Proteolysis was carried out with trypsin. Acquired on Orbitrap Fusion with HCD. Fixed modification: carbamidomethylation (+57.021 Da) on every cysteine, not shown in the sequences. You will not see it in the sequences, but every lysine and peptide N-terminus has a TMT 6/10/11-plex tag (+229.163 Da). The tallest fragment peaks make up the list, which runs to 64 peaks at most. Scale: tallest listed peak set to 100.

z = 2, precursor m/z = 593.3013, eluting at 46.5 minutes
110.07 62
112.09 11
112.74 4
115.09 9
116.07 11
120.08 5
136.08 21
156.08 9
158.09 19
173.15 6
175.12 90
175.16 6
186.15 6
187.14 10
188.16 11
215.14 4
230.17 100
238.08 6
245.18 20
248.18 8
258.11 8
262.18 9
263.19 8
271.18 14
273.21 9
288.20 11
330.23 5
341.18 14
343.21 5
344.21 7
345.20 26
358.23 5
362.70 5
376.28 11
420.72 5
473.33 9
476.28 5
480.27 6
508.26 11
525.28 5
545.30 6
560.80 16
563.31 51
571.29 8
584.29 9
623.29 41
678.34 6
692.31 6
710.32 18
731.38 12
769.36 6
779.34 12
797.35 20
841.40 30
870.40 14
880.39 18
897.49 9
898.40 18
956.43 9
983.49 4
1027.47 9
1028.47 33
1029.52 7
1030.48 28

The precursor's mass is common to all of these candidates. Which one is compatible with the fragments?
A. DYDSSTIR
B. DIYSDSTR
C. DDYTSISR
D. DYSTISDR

Choice A, DYDSSTIR.

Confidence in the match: 99%
Peak labels: imm. R-NH3 at 112.09, imm. Y at 136.08, y1-NH3 at 158.09, y1 at 175.12, internal TI-CO at 187.14, internal TI at 215.14, tag ion at 230.17, y2-NH3 at 271.18, y2 at 288.20, b1 at 345.20, y4 at 476.28, a2 at 480.27, b2 at 508.26, y5-H2O at 545.30, y5 at 563.31, parent-H2O 2+ at 584.29, b3 at 623.29, y6 at 678.34, b4-H2O at 692.31, b4 at 710.32, a5 at 769.36, b5-H2O at 779.34, b5 at 797.35, y7 at 841.40, a6 at 870.40, b6-H2O at 880.39, b6 at 898.40